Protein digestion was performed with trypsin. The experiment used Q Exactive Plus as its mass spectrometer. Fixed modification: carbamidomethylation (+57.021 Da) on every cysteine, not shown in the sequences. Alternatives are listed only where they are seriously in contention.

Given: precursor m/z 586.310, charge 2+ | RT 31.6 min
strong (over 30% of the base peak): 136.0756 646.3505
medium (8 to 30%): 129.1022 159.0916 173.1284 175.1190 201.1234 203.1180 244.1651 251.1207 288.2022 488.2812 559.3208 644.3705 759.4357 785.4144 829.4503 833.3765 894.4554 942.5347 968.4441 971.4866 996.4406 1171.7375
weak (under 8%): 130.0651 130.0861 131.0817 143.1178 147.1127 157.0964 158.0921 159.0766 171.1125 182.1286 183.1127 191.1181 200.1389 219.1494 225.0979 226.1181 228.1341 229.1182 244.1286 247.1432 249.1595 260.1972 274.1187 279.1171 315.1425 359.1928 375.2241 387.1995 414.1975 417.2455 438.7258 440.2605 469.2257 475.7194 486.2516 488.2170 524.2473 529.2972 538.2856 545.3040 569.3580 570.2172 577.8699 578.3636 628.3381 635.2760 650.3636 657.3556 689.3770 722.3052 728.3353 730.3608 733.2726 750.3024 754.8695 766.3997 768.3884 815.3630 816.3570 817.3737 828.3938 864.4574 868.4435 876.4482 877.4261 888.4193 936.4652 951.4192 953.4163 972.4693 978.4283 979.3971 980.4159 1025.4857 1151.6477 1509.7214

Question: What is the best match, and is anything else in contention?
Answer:
- SLWQQGIDPK [very high, 99%]

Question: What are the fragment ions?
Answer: 147.1127 y1+, 244.1651 y2+, 359.1928 y3+, 529.2972 y5+, 657.3556 y6+, 785.4144 y7+, 971.4866 y8+, 486.2516 y8++, 201.1234 b2+, 387.1995 b3+, 129.1022 y1-H2O+, 130.0861 y1-NH3+, 768.3884 y7-NH3+, 183.1127 b2-H2O+, 173.1284 a2+, 159.0916 W immonium

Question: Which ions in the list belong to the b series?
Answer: b2 and b3.

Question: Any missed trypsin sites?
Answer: The peptide contains none.

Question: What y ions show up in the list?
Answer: y1, y2, y3, y5, y6, y7 and y8.

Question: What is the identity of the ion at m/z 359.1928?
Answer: The annotation at m/z 359.1928 is y3+, which stands for the last 3 residues (DPK), charge 1+.